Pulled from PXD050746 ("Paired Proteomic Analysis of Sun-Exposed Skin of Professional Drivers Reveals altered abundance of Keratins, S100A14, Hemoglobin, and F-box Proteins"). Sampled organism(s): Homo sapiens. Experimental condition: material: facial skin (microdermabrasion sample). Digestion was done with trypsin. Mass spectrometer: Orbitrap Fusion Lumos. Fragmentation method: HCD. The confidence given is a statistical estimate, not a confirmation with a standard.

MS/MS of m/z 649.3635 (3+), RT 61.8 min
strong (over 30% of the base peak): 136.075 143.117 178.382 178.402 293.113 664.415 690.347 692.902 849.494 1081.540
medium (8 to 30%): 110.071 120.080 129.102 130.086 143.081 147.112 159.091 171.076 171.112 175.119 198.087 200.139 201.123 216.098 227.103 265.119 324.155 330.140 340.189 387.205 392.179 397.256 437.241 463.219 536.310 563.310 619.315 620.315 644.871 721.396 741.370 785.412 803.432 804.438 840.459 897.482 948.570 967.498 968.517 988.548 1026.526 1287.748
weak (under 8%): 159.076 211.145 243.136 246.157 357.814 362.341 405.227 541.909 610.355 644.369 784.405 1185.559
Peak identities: y(1) +K 147.11, y(3) +HL 397.26, y(6) +PAV 664.42, y(8) +GQ 849.49, y(9) +V 948.57, y(12) +PEL 1287.75, y(12)(2+) 644.37, y(13)(2+) +P 692.90, b(2) +AV 171.11, b(4) +YE 463.22, y(1)-18 129.10, y(1)-17 130.09, a(2) 143.12, int(PPE) 324.16, int(PEL) 340.19, int(VYE) 392.18, int(PAVH) 405.23, int(PPEL) 437.24, int(PPELV) 536.31, imm(H) 110.07, imm(Y) 136.08, y(12)(2+) 13C 644.87
Plausible peptides:
1) AVYEVPPELVGQPAVHLK, confident, 99%
Molecular formula: C91H144N22O25
Monoisotopic mass: 1945.0673 Da
Mass error: +0.7 ppm
Intensity explained: 43%
Bond coverage: 9 of 17
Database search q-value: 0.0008
From protein: Calpain-1 catalytic subunit (CAPN1, P07384)
Protein positions: 444-461
Organism: Homo sapiens
Peptide ends: one end was not made by the enzyme